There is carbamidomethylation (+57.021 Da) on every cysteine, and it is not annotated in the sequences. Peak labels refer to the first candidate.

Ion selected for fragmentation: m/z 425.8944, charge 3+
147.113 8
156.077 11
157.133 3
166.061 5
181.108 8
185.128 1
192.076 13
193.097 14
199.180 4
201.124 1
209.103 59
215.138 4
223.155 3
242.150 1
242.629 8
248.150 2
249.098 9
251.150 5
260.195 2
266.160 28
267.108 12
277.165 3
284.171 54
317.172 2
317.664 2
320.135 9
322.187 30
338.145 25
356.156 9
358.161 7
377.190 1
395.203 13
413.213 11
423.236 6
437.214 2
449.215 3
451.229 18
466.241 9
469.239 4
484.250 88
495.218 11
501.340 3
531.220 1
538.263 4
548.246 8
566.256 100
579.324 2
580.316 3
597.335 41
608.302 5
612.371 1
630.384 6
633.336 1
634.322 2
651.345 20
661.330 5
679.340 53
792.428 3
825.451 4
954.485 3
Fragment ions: 566.26 is b(5); 484.25 is y(4); 209.10 is b(2); 284.17 is y(2); 679.34 is b(6); 597.34 is y(5); 322.19 is b(3); 266.16 is y(2)-H2O; 338.15 is int AEH; 651.35 is a(6); 451.23 is b(4); 395.20 is y(3)-H2O; 267.11 is int EH; 413.21 is y(3); 495.22 is int HIED; 320.14 is int AEH-H2O; 466.24 is y(4)-H2O; 249.10 is int EH-H2O; 181.11 is a(2); 548.25 is b(5)-H2O; 242.63 is y(4) 2+; 147.11 is y(1); 358.16 is int IED; 423.24 is a(4); 251.15 is int HI; 661.33 is b(6)-H2O; 469.24 is y(8)-NH3 2+; 825.45 is y(7); 538.26 is a(5); 223.16 is int HI-CO; 157.13 is int LA-CO; 792.43 is b(7); 954.49 is y(8); 579.32 is y(5)-H2O; 185.13 is int LA
What it could be:
- AHIEDLLAEHK (0.99)
Modified residues: none
Elemental formula: C56H90N16O18
Calculated monoisotopic mass: 1274.6619 Da
Mass error: -0.4 ppm
Backbone bonds with an ion: 9 of 10
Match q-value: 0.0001
Source protein: Nop domain-containing protein (nol-58, O45012)
Taxon: Caenorhabditis elegans
Measured neutral mass: 1274.661 Da
Order taken from the database: A1-H2

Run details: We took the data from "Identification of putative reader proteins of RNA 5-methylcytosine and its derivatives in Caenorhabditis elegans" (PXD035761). Sample: Caenorhabditis elegans. Whole-worm lysate pulldown with biotinylated modified RNA baits; TCEP reduction, iodoacetamide alkylation, Lys-C/trypsin digestion, C18 desalting; nano RP-LC (50 cm EASY-Spray C18, 4 h gradient) on Q Exactive, DDA top-15 HCD; MaxQuant, iBAQ. Recorded for this sample: material: whole worm lysate, RNA bait pulldown; time: gravid adult; medium: NGM plates with E. coli HB101. Digested with trypsin. The instrument was Q Exactive. Fragment m/z values are singly charged equivalents where a charge could be assigned, and as recorded otherwise.